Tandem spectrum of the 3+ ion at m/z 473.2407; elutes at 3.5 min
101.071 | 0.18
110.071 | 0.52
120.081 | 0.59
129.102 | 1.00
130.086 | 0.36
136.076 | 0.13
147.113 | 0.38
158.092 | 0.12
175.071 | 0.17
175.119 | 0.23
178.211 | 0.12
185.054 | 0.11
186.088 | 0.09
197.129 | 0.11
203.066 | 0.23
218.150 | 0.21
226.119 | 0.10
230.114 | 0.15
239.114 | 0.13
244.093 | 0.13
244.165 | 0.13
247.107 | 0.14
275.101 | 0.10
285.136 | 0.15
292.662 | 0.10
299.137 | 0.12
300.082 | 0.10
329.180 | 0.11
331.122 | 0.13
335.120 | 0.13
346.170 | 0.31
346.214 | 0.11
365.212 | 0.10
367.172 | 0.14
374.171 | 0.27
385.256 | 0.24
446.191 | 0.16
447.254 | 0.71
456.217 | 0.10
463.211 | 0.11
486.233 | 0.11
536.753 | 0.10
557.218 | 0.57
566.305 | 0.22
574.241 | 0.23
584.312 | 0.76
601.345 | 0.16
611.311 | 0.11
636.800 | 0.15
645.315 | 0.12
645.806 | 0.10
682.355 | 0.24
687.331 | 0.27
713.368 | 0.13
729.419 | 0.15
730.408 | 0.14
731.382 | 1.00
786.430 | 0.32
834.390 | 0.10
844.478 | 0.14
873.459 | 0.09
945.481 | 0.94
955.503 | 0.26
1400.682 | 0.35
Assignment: KDSDQIFHTQAK
Confidence in the match: very high, 99%
Other possibilities: n/a
Calculated monoisotopic mass: 1416.6997 Da | Mass error: +0.4 ppm | Share of listed intensity explained: 66% | Backbone bonds with an ion: 9 of 11 | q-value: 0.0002 | Observed mass: 1416.700 Da
Labelled peaks:
129.102: y1-H2O
731.382: y6
584.312: y5
447.254: y4
120.081: F immonium
557.218: b5-NH3
110.071: H immonium
147.113: y1
130.086: y1-NH3
687.331: b6
955.503: y8-NH3
574.241: b5
203.066: internal DS
566.305: y5-H2O
218.150: y2
101.071: Q immonium
175.071: internal DS-CO
446.191: b4
285.136: internal FH
636.800: y11-NH3²⁺
230.114: internal TQ
367.172: internal HTQ
844.478: y7
713.368: y6-H2O
244.093: internal DQ
239.114: internal HT
331.122: internal SDQ
645.315: y11²⁺
346.214: y3
486.233: b8²⁺
185.054: internal DS-H2O
329.180: y3-NH3
536.753: b9²⁺
226.119: b2-H2O
292.662: y5²⁺
834.390: b7

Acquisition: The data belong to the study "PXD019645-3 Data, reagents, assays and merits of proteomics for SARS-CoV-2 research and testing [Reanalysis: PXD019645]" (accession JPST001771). Proteins were cut into peptides with trypsin. The measurements were made on Orbitrap Fusion Lumos.